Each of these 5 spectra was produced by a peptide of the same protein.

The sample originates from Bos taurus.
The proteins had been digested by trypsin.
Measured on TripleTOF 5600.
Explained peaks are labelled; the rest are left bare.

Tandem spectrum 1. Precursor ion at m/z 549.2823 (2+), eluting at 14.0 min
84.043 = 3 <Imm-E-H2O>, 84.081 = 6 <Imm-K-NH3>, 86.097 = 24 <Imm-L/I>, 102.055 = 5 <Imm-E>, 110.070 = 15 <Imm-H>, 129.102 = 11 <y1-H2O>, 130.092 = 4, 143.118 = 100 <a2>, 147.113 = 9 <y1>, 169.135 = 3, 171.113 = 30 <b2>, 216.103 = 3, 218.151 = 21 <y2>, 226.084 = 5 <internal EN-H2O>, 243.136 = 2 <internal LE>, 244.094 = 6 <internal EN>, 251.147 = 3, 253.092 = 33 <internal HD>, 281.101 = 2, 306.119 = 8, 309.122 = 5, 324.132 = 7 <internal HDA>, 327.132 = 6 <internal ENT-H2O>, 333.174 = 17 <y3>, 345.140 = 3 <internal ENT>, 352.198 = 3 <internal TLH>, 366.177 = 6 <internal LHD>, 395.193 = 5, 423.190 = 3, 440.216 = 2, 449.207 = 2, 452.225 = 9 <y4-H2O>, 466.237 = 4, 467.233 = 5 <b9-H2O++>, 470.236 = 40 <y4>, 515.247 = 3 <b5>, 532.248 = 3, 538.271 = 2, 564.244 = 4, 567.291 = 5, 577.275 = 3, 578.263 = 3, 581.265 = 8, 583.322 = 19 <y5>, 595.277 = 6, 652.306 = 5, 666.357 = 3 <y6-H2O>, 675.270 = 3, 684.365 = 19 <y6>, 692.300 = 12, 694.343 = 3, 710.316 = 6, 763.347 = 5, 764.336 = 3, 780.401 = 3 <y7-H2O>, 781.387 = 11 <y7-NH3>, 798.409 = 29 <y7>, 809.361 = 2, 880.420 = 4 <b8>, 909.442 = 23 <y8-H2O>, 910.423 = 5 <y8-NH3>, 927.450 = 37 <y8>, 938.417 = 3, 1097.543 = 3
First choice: GLENTLHDAK
Estimated confidence: 99%

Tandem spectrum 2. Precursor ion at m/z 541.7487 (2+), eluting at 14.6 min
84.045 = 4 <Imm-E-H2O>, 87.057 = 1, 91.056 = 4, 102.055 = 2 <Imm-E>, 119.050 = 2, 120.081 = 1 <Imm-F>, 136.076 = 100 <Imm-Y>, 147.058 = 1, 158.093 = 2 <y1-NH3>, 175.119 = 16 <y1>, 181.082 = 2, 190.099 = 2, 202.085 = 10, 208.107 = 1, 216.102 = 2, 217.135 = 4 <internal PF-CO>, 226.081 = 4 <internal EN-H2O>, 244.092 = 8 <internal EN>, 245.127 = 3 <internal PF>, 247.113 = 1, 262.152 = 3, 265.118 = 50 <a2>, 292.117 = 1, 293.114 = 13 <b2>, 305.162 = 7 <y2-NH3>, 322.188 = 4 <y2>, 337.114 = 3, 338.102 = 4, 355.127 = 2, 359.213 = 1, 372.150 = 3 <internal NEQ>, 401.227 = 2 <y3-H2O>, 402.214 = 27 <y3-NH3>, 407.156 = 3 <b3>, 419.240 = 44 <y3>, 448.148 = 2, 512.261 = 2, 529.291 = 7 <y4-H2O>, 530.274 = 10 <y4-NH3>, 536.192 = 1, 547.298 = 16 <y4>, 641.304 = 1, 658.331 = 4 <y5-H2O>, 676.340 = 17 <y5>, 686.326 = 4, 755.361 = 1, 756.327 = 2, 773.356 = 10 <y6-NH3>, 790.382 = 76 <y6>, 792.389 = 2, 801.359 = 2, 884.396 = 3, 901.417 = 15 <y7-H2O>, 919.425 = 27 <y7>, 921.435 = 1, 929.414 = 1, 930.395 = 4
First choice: YENEQPFR
Estimated confidence: 99%

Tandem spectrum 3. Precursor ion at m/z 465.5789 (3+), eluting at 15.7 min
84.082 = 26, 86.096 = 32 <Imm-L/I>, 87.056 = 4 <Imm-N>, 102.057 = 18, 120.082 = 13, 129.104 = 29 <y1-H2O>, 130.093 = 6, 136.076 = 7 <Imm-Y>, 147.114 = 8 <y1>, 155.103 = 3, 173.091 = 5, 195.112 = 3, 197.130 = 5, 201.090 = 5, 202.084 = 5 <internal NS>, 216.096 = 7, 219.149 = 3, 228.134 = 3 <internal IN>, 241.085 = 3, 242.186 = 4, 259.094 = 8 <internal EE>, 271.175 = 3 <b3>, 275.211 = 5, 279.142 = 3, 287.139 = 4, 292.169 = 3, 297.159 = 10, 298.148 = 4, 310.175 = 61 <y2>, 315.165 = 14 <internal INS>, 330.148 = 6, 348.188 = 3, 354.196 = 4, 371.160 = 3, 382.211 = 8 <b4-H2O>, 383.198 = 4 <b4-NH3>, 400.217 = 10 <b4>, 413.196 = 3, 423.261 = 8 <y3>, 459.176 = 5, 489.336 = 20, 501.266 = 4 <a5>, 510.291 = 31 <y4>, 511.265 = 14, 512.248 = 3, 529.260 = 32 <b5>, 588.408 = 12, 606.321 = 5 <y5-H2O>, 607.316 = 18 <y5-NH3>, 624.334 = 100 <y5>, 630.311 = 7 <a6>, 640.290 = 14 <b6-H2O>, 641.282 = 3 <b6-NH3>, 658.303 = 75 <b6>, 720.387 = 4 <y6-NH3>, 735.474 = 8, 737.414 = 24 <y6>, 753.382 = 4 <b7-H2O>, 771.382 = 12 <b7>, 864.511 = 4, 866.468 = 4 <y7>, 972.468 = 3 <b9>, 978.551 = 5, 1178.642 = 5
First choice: KAAEEEINSLYK
Estimated confidence: 99%

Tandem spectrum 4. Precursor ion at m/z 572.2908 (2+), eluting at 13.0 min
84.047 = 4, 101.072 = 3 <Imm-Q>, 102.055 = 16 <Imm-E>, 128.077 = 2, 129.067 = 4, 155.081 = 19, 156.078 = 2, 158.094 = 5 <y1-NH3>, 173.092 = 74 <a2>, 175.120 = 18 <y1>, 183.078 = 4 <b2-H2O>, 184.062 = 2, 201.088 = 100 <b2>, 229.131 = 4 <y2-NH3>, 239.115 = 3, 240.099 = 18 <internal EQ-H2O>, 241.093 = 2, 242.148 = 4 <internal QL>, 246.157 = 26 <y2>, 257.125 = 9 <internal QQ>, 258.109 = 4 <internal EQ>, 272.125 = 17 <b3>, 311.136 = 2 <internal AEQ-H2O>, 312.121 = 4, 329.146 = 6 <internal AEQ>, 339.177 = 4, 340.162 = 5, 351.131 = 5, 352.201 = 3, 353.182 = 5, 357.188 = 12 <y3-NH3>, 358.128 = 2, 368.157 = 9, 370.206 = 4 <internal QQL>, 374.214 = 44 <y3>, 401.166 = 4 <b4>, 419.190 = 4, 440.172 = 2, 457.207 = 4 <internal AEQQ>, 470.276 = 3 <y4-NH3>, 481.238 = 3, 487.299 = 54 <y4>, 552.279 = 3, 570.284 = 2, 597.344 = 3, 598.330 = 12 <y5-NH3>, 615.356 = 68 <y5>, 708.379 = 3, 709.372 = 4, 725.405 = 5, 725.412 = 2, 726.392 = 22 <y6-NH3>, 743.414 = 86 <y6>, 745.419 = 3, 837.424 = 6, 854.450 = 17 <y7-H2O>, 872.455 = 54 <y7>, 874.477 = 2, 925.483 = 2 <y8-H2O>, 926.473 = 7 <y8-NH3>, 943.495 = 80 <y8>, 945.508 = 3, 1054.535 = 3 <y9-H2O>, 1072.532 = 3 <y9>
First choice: AEAEQQLQAR
Estimated confidence: 99%

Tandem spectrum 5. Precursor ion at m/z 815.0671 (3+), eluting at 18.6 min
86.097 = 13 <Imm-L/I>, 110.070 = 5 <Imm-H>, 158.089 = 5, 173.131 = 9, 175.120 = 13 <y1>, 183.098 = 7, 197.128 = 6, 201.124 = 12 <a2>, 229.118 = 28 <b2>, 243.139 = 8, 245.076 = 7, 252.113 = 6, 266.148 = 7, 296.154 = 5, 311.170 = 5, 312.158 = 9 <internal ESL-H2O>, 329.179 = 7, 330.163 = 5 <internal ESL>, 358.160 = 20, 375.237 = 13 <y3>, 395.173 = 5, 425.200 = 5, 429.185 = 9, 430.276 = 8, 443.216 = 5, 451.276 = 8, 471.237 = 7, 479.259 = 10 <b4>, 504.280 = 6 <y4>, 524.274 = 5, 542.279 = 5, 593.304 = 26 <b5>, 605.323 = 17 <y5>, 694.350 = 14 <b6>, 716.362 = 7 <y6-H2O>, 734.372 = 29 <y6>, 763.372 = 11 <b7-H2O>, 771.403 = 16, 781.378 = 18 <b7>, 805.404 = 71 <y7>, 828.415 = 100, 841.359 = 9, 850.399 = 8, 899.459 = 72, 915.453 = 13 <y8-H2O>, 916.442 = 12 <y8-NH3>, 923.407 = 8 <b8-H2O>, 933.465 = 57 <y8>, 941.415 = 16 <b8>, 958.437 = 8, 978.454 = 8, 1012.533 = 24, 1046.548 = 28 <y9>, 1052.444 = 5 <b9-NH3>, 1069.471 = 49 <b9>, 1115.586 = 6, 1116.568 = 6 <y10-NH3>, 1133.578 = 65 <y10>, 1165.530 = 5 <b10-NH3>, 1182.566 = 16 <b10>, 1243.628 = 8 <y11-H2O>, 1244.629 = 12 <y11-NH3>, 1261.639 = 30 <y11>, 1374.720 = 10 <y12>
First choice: VELHNTSC[+57.0215]QIQSLQAETESLR
Estimated confidence: 99%

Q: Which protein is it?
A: Phakinin (BFSP2, Q28177).

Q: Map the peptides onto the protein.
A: YENEQPFR (192-199), KAAEEEINSLYK (200-211), VELHNTSCQIQSLQAETESLR (319-339), GLENTLHDAK (344-353), AEAEQQLQAR (379-388).

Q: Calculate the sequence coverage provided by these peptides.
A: 61 of 415 residues, which is 15%.